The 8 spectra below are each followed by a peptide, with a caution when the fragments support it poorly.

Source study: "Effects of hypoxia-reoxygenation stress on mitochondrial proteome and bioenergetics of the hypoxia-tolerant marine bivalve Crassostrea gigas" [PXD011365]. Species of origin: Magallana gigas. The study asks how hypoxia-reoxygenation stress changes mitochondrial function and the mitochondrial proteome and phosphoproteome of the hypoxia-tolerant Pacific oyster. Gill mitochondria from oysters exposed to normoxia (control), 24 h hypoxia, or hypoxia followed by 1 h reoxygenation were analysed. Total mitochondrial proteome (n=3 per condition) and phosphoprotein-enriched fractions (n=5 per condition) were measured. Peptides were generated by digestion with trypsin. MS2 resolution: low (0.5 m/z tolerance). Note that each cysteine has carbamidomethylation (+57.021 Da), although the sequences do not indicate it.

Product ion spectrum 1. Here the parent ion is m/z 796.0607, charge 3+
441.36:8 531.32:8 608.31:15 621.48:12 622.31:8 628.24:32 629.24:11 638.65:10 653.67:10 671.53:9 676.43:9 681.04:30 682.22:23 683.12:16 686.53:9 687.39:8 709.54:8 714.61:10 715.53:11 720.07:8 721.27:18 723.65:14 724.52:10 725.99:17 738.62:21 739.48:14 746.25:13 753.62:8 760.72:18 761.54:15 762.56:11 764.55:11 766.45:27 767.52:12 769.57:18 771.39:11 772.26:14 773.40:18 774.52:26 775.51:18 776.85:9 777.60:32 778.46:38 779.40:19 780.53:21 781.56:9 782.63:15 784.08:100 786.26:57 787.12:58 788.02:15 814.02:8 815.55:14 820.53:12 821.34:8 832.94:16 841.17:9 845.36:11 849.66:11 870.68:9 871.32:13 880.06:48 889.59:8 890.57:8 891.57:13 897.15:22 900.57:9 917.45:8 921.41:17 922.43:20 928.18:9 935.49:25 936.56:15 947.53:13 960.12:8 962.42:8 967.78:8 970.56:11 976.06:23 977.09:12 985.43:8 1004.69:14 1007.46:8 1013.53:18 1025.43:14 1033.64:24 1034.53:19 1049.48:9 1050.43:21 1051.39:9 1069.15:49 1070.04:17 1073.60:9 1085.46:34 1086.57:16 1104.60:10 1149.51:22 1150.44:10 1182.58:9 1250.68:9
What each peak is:
1069.15,y20++
681.04,y13++
935.49,y9
1033.64,y19++
976.06,y18++
897.15,y16++
721.27,y7
725.99,b13++
832.94,b15++
936.56,y9 isotope
608.31,y6
815.55,y15++
1025.43,b9
947.53,y17++
820.53,y8
676.43,b12++
889.59,b16++
Likeliest peptide: FTADGTYRIPDNVDVISESSAK as its M+1 isotope
Conf.: secure
Also possible: none

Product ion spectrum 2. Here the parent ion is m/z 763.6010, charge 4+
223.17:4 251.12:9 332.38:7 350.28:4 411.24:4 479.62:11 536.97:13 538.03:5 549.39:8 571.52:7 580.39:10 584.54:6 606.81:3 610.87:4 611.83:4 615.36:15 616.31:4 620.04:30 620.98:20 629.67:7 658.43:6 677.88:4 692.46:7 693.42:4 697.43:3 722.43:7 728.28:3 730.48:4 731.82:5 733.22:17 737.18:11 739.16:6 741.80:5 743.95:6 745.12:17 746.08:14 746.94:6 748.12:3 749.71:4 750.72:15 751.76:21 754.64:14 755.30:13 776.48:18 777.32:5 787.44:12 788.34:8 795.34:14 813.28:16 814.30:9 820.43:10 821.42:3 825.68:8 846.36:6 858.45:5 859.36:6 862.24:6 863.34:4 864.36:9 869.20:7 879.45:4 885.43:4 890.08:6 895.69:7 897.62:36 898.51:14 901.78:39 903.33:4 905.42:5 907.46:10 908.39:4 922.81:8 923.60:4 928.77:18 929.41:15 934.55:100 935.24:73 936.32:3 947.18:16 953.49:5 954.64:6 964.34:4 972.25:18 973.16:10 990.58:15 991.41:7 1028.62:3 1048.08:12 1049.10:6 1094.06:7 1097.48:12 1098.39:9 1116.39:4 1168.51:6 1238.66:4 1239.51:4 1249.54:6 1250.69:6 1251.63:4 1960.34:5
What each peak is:
901.78,y26+++
897.62,y17++
620.04,y11++
776.48,y14++
947.18,y18++
813.28,b24+++
929.41,a9
990.58,y19++
615.36,y5
750.72,b15++
536.97,b10++
1097.48,b22++
787.44,y23+++
1048.08,y20++
479.62,b9++
907.46,b18++
580.39,b11++
820.43,b8
251.12,b2
825.68,y24+++
549.39,a5
869.20,y16++
692.46,b6
859.36,y7
658.43,b13++
350.28,b3
616.31,y5 isotope
223.17,a2
1116.39,y21++
693.42,b6 isotope
730.48,y6
1028.62,b21++
821.42,b8 isotope
Likeliest peptide: HIVINN(deam)GAHDSVGGQPTDAGNHEDFSFSK
Conf.: probable
Also possible: HIVIN(deam)NGAHDSVGGQPTDAGNHEDFSFSK (outside chance)
Same sequence; the site is what is uncertain.

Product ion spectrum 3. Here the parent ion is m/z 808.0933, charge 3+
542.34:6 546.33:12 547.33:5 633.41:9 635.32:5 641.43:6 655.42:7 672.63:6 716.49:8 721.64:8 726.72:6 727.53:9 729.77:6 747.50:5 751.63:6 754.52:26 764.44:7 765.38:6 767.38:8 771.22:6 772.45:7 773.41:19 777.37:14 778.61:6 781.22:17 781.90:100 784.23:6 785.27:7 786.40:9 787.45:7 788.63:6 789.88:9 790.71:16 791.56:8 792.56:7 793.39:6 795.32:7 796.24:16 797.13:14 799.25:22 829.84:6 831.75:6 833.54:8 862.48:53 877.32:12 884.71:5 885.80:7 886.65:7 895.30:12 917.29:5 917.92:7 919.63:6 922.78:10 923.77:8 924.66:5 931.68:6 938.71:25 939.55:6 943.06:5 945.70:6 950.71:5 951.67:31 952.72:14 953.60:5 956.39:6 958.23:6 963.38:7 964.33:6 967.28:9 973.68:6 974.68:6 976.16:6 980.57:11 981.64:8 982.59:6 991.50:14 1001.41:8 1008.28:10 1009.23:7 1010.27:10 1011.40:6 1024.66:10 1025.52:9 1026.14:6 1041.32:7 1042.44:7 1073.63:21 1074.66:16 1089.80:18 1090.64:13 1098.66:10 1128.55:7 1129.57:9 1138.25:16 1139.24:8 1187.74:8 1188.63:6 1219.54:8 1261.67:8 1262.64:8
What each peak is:
938.71,b18++
1138.25,b22++
546.33,y5
895.30,b17++
980.57,y9
1024.66,b20++
786.40,b7
967.28,b19++
633.41,y6
721.64,b14++
833.54,y8
981.64,y9 isotope
1128.55,b11
547.33,y5 isotope
Likeliest peptide: TDVTIQKPSASDVVFSLSGDVQK as its M+1 isotope
Conf.: probable
Also possible: none

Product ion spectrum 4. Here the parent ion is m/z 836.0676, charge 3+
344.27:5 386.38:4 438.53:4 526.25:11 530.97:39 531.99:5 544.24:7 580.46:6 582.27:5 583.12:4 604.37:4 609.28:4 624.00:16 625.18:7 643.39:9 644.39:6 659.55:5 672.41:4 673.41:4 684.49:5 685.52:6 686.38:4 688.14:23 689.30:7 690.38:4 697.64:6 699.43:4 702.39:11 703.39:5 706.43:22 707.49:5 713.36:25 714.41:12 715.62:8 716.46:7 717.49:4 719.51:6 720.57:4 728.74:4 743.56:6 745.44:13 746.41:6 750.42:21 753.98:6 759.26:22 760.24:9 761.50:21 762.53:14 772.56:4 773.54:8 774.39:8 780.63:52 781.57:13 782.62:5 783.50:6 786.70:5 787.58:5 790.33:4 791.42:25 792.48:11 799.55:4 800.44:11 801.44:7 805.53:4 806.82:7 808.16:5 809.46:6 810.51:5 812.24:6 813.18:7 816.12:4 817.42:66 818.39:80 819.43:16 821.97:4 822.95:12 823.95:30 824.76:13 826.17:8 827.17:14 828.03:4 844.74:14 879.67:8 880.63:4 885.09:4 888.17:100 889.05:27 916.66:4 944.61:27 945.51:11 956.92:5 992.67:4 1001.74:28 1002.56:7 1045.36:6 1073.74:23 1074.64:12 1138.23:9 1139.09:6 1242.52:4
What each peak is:
888.17,y17++
818.39,b8
780.63,y15++
530.97,y10++
1001.74,y19++
944.61,y18++
713.36,b7-H2O
688.14,y13++
1073.74,y21++
759.26,y22+++
624.00,y12++
819.43,b8 isotope
844.74,y16++
714.41,b7-H2O isotope
800.44,b8-H2O
702.39,y7-NH3
1138.23,y22++
801.44,b8-H2O isotope
719.51,y7
703.39,y7-NH3 isotope
Likeliest peptide: ETEGSNLSQGQQSVGQRPVSSSSR as its M+1 isotope
Conf.: favoured
Also possible: ETEGSN(deam)LSQGQQSVGQRPVSSSSR (outside chance)
A deamidated peptide is hard to tell from a heavier isotope of the unmodified one.

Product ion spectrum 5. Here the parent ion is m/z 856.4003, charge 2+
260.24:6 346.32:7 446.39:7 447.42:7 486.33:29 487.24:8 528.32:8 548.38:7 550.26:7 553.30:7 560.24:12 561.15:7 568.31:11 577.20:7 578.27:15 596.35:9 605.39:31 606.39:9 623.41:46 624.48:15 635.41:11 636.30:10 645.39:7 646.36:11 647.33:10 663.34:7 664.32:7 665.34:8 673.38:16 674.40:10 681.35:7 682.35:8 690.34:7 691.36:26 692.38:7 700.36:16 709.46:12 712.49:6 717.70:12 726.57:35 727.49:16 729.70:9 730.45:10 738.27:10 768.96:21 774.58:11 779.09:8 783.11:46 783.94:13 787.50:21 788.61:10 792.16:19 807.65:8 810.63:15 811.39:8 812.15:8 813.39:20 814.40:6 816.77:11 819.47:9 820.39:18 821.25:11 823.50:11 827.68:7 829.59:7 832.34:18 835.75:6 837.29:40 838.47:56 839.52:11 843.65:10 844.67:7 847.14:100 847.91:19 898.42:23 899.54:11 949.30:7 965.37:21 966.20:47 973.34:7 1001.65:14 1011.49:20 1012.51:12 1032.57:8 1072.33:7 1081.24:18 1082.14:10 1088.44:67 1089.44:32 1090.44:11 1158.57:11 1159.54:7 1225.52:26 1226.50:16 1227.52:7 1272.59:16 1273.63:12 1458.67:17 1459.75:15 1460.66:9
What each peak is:
847.14,prec-H2O++
1088.44,b9
783.11,b13++
623.41,y5
726.57,b12++
1089.44,b9 isotope
605.39,y5-H2O
486.33,y4
1225.52,b10
898.42,y7
787.50,y13++
1011.49,y8
813.39,b7
1458.67,y12
700.36,b6
1226.50,b10 isotope
1272.59,y10
624.48,y5 isotope
1459.75,y12 isotope
1012.51,y8 isotope
1273.63,y10 isotope
899.54,y7 isotope
1158.57,y9
738.27,y6
606.39,y5-H2O isotope
682.35,b6-H2O
487.24,y4 isotope
553.30,b5
1159.54,y9 isotope
973.34,b8
814.40,b7 isotope
260.24,y2
Likeliest peptide: HDSVNFICDHPEIK as its M+1 isotope
Conf.: secure
Also possible: none

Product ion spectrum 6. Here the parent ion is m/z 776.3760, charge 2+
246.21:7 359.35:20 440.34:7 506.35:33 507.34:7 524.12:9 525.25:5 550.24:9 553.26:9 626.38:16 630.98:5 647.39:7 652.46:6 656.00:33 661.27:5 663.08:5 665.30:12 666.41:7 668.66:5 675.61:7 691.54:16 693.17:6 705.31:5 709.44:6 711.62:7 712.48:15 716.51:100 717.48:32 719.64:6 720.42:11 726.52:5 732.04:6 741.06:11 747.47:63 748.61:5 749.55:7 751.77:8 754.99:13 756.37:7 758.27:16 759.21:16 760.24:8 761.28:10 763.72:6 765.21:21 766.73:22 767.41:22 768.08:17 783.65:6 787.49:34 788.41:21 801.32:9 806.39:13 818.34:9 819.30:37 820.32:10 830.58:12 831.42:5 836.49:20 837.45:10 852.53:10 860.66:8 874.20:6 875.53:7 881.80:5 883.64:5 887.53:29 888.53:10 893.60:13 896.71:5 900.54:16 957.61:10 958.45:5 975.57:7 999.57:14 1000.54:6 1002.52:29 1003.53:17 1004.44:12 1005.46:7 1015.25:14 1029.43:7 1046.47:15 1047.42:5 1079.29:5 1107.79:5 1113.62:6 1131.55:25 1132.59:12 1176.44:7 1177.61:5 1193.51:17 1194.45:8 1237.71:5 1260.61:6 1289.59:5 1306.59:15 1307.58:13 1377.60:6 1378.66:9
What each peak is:
716.51,y6
819.30,b8-NH3
506.35,y4
717.48,y6 isotope
1002.52,y9
887.53,y8
1131.55,y10
767.41,prec-H2O++
359.35,y3
1003.53,y9 isotope
1193.51,b11
1306.59,b12
1046.47,b10
712.48,y12++
1307.58,b12 isotope
665.30,b6
1132.59,y10 isotope
830.58,y7
741.06,y13++
888.53,y8 isotope
820.32,b8-NH3 isotope
550.24,b5
818.34,b8-H2O
1194.45,b11 isotope
1029.43,b10-NH3
647.39,b6-H2O
246.21,y2
507.34,y4 isotope
1176.44,b11-NH3
666.41,b6 isotope
1377.60,b13
1113.62,y10-H2O
1260.61,y11
705.31,b7-NH3
630.98,y11++
831.42,y7 isotope
1289.59,b12-NH3
1047.42,b10 isotope
1177.61,b11-NH3 isotope
Likeliest peptide: AGYEEN(deam)GNPLFIAR
Conf.: secure
Also possible: none

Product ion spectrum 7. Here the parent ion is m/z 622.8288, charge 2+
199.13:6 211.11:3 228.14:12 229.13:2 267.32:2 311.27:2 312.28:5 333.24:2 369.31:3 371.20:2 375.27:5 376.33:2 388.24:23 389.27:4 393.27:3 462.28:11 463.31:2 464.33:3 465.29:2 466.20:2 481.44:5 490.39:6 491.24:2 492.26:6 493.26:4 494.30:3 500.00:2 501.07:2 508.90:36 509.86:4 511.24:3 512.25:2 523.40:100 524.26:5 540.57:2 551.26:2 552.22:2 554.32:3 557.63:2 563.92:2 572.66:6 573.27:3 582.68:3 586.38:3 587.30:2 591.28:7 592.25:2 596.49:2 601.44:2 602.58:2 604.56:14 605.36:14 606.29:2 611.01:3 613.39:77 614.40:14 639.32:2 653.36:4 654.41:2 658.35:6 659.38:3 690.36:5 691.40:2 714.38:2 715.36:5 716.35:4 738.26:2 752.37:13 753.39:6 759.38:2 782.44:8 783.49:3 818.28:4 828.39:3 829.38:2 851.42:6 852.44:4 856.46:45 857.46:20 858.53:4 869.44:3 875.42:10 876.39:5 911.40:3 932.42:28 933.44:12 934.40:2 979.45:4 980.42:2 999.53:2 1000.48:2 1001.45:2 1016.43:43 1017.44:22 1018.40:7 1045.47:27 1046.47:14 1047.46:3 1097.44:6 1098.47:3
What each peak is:
523.40,y10++
613.39,prec-H2O++
932.42,y9
1045.47,y10
1046.47,y10 isotope
933.44,y9 isotope
462.28,y4
875.42,y8
782.44,b8
591.28,y5
199.13,b2
312.28,b3
690.36,y6
876.39,y8 isotope
653.36,b7
783.49,b8 isotope
554.32,b6
911.40,b9
369.31,b4
333.24,y3
463.31,y4 isotope
691.40,y6 isotope
592.25,y5 isotope
654.41,b7 isotope
Likeliest peptide: VVIGGQVEEGEK as its M+1 isotope
Conf.: secure
Also possible: none

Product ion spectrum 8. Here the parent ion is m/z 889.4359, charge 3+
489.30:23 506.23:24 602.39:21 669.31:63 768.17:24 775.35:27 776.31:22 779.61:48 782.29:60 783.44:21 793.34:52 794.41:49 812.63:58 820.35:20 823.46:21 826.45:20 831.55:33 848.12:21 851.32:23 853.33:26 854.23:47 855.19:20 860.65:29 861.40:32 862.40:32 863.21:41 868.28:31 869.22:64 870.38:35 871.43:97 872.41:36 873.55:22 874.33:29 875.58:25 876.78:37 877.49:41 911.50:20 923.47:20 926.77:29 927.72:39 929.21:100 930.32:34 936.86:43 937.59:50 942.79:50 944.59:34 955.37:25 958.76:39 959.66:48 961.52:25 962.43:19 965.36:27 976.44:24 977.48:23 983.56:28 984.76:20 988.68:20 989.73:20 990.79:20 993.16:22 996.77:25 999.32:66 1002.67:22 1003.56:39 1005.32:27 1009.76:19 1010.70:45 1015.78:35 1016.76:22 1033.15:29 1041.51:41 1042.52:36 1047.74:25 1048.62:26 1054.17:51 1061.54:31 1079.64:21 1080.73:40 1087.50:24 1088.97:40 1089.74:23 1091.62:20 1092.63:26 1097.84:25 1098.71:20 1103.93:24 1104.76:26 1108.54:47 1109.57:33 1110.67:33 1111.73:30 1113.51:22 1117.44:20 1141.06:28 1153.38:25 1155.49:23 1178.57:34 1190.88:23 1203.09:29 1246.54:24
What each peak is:
999.32,b16++
869.22,b14++
669.31,y5
782.29,y6
812.63,b13++
793.34,b5
942.79,b15++
779.61,y13++
1108.54,b8
1010.70,y17++
936.86,y16++
1080.73,b17++
1042.52,y8
1109.57,b8 isotope
775.35,b5-H2O
961.52,b7
506.23,y4
1113.51,y9
783.44,y6 isotope
962.43,b7 isotope
Likeliest peptide: WSWWFPAFPFSIAIFIYDESR as its M+1 isotope
Conf.: secure
Also possible: none